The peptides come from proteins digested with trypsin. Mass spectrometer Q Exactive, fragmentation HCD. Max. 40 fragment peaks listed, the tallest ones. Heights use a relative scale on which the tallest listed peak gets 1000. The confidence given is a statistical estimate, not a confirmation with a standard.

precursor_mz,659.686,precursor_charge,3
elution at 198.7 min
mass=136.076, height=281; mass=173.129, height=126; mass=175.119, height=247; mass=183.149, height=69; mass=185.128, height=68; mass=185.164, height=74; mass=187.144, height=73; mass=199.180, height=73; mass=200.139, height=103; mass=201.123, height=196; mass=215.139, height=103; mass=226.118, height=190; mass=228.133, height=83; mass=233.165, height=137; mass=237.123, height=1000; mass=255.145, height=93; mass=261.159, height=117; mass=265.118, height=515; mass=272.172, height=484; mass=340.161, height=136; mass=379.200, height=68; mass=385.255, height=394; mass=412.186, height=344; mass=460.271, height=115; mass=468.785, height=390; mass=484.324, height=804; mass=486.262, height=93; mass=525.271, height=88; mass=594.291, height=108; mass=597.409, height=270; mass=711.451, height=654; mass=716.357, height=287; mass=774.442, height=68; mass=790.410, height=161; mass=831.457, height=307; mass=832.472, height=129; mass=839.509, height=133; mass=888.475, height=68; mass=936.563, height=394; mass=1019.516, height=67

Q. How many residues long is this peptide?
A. 17 residues in total.

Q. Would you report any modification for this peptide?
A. Nope.

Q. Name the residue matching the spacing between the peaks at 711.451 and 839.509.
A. The gap comes to 128.058. The residue that fits is glutamine (Q), residue mass 128.059.

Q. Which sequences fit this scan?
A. TYFLSLSDNPQNIVLPR
Confidence in the match: 99%

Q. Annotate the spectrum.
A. [(136.076, "imm Y"), (173.129, "int LS-CO"), (175.119, "y1"), (200.139, "int NI-CO"), (201.123, "int LS"), (226.118, "int PQ"), (228.133, "int NI"), (233.165, "int FL-CO"), (237.123, "a2"), (255.145, "y2-NH3"), (261.159, "int FL"), (265.118, "b2"), (272.172, "y2"), (340.161, "int NPQ"), (385.255, "y3"), (412.186, "b3"), (460.271, "y8-NH3(2+)"), (468.785, "y8(2+)"), (484.324, "y4"), (525.271, "b4"), (594.291, "b5-H2O"), (597.409, "y5"), (711.451, "y6"), (839.509, "y7"), (936.563, "y8")]

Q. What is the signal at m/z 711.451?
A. m/z 711.451, ion y6, the last 6 residues (NIVLPR), charge 1+.

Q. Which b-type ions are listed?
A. b2, b3 and b4.

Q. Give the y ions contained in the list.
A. y1, y2, y3, y4, y5, y6, y7 and y8.

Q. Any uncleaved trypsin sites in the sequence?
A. Zero.